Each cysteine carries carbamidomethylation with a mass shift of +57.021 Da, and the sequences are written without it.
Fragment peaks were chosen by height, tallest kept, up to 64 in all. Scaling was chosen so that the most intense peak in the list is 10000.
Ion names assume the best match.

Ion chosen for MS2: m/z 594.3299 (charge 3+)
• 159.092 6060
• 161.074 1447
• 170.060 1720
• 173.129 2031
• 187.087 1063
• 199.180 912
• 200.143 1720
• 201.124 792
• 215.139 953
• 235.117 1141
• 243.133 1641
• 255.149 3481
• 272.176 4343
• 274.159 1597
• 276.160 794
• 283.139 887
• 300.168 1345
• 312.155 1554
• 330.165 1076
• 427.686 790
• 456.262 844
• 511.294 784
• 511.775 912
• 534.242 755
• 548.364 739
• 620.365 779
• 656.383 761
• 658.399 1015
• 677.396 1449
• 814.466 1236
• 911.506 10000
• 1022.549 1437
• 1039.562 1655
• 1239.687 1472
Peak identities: 159.092 [imm. W], 173.129 [internal-SI-CO], 201.124 [internal-SI], 215.139 [internal-LE-CO], 235.117 [internal-PH], 243.133 [internal-LE], 272.176 [a2], 300.168 [b2], 312.155 [internal-LES-H2O], 330.165 [internal-LES], 456.262 [y7++], 511.775 [y8-NH3++], 548.364 [y4], 677.396 [y5], 814.466 [y6], 911.506 [y7], 1022.549 [y8-NH3], 1039.562 [y8], 1239.687 [y10]
Putative peptide: WLLESIQPHELLFR
Probability correct: 0.99
Chemical formula: C85H129N21O21; Calculated monoisotopic mass: 1779.9672 Da; Precursor error: +0.4 ppm; Matched intensity: 69%; Backbone bonds with an ion: 7 of 13; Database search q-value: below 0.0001; Taxon: Cupriavidus metallidurans

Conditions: Organism of origin: Cupriavidus metallidurans CH34. Sample details: medium: Tris-buffered mineral salt medium with sodium gluconate. enzyme=trypsin. Note that the data were acquired on Orbitrap Exploris 480 with HCD fragmentation.